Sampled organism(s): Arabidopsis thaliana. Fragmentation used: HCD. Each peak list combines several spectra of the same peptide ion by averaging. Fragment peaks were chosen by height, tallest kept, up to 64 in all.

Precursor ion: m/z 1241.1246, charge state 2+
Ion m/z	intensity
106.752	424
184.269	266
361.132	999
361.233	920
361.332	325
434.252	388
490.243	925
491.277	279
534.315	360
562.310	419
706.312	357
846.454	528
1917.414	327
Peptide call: [+304.2054]-EGALGNIPIIAFC[+57.0215]DTDSPMR
Confidence in the match: 90%
PTMs: an iTRAQ 8-plex tag on the N-terminus and carbamidomethylation on C13; Theoretical neutral mass: 2480.2346 Da; Explained intensity: 50%; Bond coverage: 6 of 19; Organism: Arabidopsis thaliana
Labelled peaks:
y4 490.243
b6 846.454
b3 562.310
b1 434.252
a3 534.315
y6 706.312
b2 491.277